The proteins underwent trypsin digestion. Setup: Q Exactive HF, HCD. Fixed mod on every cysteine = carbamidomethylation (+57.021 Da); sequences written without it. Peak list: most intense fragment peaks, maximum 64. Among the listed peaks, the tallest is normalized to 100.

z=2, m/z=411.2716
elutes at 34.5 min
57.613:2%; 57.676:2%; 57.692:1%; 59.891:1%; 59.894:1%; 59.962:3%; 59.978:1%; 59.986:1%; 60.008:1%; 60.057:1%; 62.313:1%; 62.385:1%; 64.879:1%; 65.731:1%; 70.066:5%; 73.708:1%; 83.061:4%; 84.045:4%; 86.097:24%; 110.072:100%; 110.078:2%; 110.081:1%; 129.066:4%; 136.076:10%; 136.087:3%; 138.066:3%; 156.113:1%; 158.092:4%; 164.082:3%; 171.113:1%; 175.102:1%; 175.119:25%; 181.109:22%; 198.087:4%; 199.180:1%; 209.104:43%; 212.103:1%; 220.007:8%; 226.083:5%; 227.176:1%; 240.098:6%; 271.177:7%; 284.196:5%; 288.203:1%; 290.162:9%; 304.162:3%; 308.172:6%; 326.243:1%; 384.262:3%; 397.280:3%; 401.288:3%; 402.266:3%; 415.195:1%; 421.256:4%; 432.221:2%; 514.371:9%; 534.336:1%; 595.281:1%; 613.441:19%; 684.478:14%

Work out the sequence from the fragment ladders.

Converting the precursor at m/z 411.2716 (2+) to neutral mass gives 820.529 Da.

The y-ion series, read from the C-terminus, with a start of 19.018 (water plus a proton):
y1 175.119: +156.101 = R
y2 288.203: +113.084 = L/I
y3 401.288: +113.085 = L/I
y4 514.371: +113.083 = L/I
y5 613.441: +99.070 = V
y6 684.478: +71.037 = A
End of the y ladder to MH+: 137.06 = H

b series | from N-terminus | start H+ (1.007):
b2 209.104: +208.097 = a gap that could be A + H
b3 308.172: +99.068 = V
b4 421.256: +113.084 = L/I
b5 534.336: +113.080 = L/I
Beyond the last b ion, up to the whole peptide (MH+, less water): 269.19 = a gap that could be L/I + R

The match is the peptide HAVLIIR. Its calculated mass is 820.528 Da. The mass differences alone cannot distinguish L from I.

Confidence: near certain
Fragment ions: imm(H) = 110.072, b2 = 209.104, y1 = 175.119, imm(L/I) = 86.097, a2 = 181.109, y5 = 613.441, y6 = 684.478, b3-H2O = 290.162, y4 = 514.371, y2-NH3 = 271.177, b3 = 308.172, int AVL = 284.196, y1-NH3 = 158.092, b4 = 421.256, parent-H2O++ = 402.266, y3-NH3 = 384.262, y3 = 401.288, int AVLI = 397.280, int AV = 171.113, y2 = 288.203, int LI = 227.176, int VLI = 326.243, b5 = 534.336, int LI-CO = 199.180